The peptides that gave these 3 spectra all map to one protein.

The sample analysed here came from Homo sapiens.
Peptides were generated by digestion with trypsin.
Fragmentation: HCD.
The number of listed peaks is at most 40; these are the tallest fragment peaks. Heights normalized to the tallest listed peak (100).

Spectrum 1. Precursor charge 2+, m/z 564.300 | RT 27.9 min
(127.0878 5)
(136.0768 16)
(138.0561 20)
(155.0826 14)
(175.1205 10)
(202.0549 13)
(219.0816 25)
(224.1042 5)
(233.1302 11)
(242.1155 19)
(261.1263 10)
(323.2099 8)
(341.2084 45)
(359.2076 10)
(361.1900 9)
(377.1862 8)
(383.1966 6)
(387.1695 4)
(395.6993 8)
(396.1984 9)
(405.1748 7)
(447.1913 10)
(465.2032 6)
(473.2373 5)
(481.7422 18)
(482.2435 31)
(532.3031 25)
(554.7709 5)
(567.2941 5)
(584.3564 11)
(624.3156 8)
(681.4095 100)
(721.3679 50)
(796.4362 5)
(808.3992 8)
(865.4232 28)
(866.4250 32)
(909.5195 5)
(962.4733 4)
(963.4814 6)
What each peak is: 175.1205 = y1+ +R; 359.2076 = y3+ +PS; 584.3564 = y5+ +PK; 681.4095 = y6+ +P; 341.2084 = y6++; 796.4362 = y7+ +D; 909.5195 = y8+ +L; 219.0816 = b2+ +AM[Oxidation]; 447.1913 = b4+ +LD; 155.0826 = b2-CH4SO+; 383.1966 = b4-CH4SO+; 532.3031 = prec-CH4SO++; 323.2099 = internal PPK
Candidates:
1. AM[Oxidation]LDPPKPSR, very strong, 99%

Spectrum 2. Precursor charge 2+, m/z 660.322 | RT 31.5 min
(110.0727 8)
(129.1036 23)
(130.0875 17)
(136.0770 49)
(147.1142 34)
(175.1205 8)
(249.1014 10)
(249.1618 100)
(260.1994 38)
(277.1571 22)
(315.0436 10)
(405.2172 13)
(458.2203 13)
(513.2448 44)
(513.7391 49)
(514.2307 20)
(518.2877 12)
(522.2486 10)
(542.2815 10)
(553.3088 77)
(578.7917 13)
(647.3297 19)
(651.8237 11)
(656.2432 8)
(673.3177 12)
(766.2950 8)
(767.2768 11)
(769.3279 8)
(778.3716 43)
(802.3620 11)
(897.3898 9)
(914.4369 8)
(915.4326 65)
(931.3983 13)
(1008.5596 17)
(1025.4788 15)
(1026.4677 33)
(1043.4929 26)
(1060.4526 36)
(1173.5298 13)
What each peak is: 147.1142 = y1+ +K; 260.1994 = y2+ +L; 518.2877 = y4+ +Q[Deamidated]E; 647.3297 = y5+ +E; 778.3716 = y6+ +M; 915.4326 = y7+ +H; 458.2203 = y7++; 1043.4929 = y8+ +Q; 522.2486 = y8++; 578.7917 = y9++ +I; 277.1571 = b2+ +YI; 405.2172 = b3+ +Q; 542.2815 = b4+ +H; 673.3177 = b5+ +M; 802.3620 = b6+ +E; 931.3983 = b7+ +Q[Deamidated]; 1060.4526 = b8+ +E; 1173.5298 = b9+ +L; 129.1036 = y1-H2O+; 130.0875 = y1-NH3+; 1025.4788 = y8-H2O+; 1026.4677 = y8-NH3+; 513.2448 = y8-H2O++; 513.7391 = y8-NH3++; 249.1618 = a2+; 110.0727 = imm(H); 136.0770 = imm(Y)
Candidates:
1. YIQHMEQ[Deamidated]ELK, very strong, 99%

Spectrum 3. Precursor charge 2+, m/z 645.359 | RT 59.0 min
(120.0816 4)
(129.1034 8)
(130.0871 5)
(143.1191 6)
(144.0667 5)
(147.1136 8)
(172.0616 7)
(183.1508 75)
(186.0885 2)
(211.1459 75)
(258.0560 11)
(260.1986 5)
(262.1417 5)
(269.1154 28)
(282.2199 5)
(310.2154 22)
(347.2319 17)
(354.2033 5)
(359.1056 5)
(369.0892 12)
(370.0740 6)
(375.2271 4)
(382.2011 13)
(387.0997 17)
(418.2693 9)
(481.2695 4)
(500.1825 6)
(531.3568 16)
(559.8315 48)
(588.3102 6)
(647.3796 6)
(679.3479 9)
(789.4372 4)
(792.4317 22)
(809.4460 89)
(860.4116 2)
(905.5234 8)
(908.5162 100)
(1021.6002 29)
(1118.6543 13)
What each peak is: 147.1136 = y1+ +K; 260.1986 = y2+ +L; 347.2319 = y3+ +S; 418.2693 = y4+ +A; 531.3568 = y5+ +L; 809.4460 = y7+ +YD; 908.5162 = y8+ +V; 1021.6002 = y9+ +L; 1118.6543 = y10+ +P; 559.8315 = y10++; 172.0616 = b1+ +[Acetyl]-E; 269.1154 = b2+ +P; 382.2011 = b3+ +L; 481.2695 = b4+ +V; 129.1034 = y1-H2O+; 130.0871 = y1-NH3+; 144.0667 = a1+; 354.2033 = a3+; 183.1508 = internal PL-CO; 211.1459 = internal PL; 310.2154 = internal PLV; 588.3102 = internal PLVYD
Candidates:
1. [Acetyl]-EPLVYDLASLK, very strong, 99%

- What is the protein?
  E3 ubiquitin-protein ligase RNF25 (RNF25, Q96BH1).

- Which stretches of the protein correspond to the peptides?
  YIQHMEQELK (165-174), EPLVYDLASLK (203-213), AMLDPPKPSR (335-344).

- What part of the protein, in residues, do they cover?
  Out of 459 residues, 31; that is 7%.